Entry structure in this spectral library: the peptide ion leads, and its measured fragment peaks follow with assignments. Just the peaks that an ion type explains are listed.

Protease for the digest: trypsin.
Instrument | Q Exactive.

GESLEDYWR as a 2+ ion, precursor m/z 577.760
159.076 (rel. int. 347) [a2]
173.128 (rel. int. 543) [internal-SL-28]
175.118 (rel. int. 483) [y1]
187.070 (rel. int. 424) [b2]
201.123 (rel. int. 246) [internal-SL]
256.092 (rel. int. 227) [b3-18]
274.102 (rel. int. 182) [b3]
361.197 (rel. int. 74) [y2]
524.259 (rel. int. 476) [y3]
639.285 (rel. int. 481) [y4]
768.326 (rel. int. 999) [y5]
881.412 (rel. int. 224) [y6]
968.444 (rel. int. 681) [y7]
Estimated probability: 0.99

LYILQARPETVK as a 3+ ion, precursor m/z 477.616
147.112 (rel. int. 245) [y1]
199.179 (rel. int. 172) [internal-IL-28]
227.174 (rel. int. 49) [internal-IL]
246.179 (rel. int. 41) [y2]
249.158 (rel. int. 999) [a2]
277.152 (rel. int. 296) [b2]
464.761 (rel. int. 87) [y8^2]
521.302 (rel. int. 503) [y9^2]
577.844 (rel. int. 835) [y10^2]
659.375 (rel. int. 325) [y11^2]
800.461 (rel. int. 79) [y7]
928.515 (rel. int. 184) [y8]
1041.598 (rel. int. 167) [y9]
Estimated probability: 0.99

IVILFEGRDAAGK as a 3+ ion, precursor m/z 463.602
147.112 (rel. int. 121) [y1]
185.164 (rel. int. 999) [a2]
199.180 (rel. int. 382) [internal-IL-28]
204.133 (rel. int. 143) [y2]
213.159 (rel. int. 510) [b2]
227.173 (rel. int. 126) [internal-IL]
233.164 (rel. int. 288) [internal-LF-28]
261.158 (rel. int. 84) [internal-LF]
346.206 (rel. int. 79) [y4]
475.737 (rel. int. 361) [y9^2]
532.278 (rel. int. 365) [y10^2]
588.819 (rel. int. 388) [y11^2]
674.354 (rel. int. 72) [y7]
803.398 (rel. int. 117) [y8]
950.466 (rel. int. 371) [y9]
1063.548 (rel. int. 111) [y10]
Estimated probability: 0.99

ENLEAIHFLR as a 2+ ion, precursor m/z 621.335
175.118 (rel. int. 426) [y1]
215.138 (rel. int. 119) [internal-LE-28]
216.096 (rel. int. 179) [a2]
226.081 (rel. int. 376) [b2-18]
243.132 (rel. int. 46) [internal-LE]
244.091 (rel. int. 658) [b2]
288.201 (rel. int. 150) [y2]
339.165 (rel. int. 249) [b3-18]
357.174 (rel. int. 48) [b3]
435.269 (rel. int. 345) [y3]
499.789 (rel. int. 50) [y8^2]
572.327 (rel. int. 999) [y4]
612.325 (rel. int. 167) [prec-18^2]
685.409 (rel. int. 429) [y5]
756.445 (rel. int. 890) [y6]
885.488 (rel. int. 870) [y7]
998.570 (rel. int. 263) [y8]
Estimated probability: 0.99